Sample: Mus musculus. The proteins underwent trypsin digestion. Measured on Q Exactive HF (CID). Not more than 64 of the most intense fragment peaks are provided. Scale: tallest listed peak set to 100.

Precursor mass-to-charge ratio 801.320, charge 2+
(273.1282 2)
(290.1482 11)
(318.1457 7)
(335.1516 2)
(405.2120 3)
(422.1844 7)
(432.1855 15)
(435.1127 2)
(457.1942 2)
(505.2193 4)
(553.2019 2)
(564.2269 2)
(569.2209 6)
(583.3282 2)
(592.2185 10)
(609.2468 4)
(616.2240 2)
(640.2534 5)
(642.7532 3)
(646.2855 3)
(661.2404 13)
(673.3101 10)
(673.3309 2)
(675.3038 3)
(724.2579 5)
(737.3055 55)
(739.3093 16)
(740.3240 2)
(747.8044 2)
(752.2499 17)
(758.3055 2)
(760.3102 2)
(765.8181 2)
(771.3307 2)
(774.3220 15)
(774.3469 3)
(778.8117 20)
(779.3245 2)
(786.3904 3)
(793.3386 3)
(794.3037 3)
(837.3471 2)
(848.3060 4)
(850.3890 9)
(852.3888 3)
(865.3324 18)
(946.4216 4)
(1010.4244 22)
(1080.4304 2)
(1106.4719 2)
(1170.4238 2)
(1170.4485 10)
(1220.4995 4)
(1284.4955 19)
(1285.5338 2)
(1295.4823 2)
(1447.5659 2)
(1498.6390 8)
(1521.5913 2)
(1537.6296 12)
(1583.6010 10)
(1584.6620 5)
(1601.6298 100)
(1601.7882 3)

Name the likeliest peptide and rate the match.
[+57.0215]-PYNC[+57.0215]C[+57.0215]LPAM[+15.9949]SC[+57.0215]R
Certainty: probable

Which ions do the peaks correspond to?
precursor (1601.6298), y6 (737.3055), y8 (1010.4244), y10 (1284.4955), b6 (865.3324), b5 (752.2499), b3 (432.1855), a2 (290.1482), y9 (1170.4485), b4 (592.2185), y6-CH4SO (673.3101), y7 (850.3890), b2 (318.1457), y3 (422.1844), y4 (569.2209), a5 (724.2579), y5 (640.2534), y10-CH4SO (1220.4995), b6-NH3 (848.3060), y4-CH4SO (505.2193), y8-CH4SO (946.4216), y10²⁺ (642.7532), y7-CH4SO (786.3904), y11 (1447.5659), y2 (335.1516), a4 (564.2269), NC[+57.0215]C[+57.0215] internal (435.1127)

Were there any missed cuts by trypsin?
None.

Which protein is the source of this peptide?
Keratin, type I cuticular Ha3-I (Krt33a, Q8K0Y2), residues 2 to 13; the same sequence is also encoded elsewhere (other genes: 1).

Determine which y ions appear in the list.
y2, y3, y4, y5, y6, y7, y8, y9, y10 and y11.